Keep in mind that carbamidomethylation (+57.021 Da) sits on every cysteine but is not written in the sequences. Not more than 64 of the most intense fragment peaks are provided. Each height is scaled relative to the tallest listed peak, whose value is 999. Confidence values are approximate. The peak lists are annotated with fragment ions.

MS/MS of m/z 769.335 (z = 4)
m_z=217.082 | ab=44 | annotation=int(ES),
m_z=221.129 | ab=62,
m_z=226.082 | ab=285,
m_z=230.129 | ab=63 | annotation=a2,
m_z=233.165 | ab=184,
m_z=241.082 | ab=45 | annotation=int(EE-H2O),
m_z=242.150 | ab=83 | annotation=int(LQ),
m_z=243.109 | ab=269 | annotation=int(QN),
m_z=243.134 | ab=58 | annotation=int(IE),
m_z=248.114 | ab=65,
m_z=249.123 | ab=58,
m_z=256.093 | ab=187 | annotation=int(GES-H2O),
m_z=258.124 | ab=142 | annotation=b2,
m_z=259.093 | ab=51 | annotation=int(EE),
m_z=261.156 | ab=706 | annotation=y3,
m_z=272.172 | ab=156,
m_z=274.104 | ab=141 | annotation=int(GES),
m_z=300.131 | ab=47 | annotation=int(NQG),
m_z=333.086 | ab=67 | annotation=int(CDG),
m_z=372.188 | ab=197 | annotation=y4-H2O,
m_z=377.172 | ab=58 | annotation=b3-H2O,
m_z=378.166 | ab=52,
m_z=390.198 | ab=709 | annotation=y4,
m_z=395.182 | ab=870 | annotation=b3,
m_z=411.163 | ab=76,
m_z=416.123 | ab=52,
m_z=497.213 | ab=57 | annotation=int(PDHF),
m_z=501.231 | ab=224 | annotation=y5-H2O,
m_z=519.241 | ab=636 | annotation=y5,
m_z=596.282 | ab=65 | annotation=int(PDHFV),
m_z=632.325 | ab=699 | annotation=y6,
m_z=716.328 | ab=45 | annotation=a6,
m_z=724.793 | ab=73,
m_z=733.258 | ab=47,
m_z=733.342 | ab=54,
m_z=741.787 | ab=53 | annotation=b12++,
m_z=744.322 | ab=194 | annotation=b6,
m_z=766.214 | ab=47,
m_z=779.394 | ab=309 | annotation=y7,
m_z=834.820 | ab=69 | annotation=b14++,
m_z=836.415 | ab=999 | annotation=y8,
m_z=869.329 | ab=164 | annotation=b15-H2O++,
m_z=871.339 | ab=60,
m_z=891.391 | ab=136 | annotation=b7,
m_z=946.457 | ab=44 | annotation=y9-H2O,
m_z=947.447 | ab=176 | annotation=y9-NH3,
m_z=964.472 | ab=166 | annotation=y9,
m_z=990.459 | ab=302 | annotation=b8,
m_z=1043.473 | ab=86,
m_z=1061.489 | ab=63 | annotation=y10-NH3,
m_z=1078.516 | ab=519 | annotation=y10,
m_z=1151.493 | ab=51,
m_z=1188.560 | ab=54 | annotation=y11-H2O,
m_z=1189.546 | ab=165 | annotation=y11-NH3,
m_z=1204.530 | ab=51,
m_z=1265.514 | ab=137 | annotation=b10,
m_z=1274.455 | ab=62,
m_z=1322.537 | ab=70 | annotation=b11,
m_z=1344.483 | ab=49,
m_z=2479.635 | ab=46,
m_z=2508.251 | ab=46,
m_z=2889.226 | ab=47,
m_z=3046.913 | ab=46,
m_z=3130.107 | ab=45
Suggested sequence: AWHPDHFVCDGCGESLQNQGFIEEGGK
Posterior probability: 0.99
PTMs: only the fixed ones; Formula: C132H188N38O44S2; Monoisotopic mass: 3073.3083 Da; Backbone bonds with an ion: 17 of 26; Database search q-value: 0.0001; Observed mass: 3073.311 Da; Order taken from the database: A1-W2, P4-H6, C9-D10, G13-E14, S15-Q17, G25-K27

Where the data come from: The proteins were cleaved with trypsin. Instrument | Q Exactive.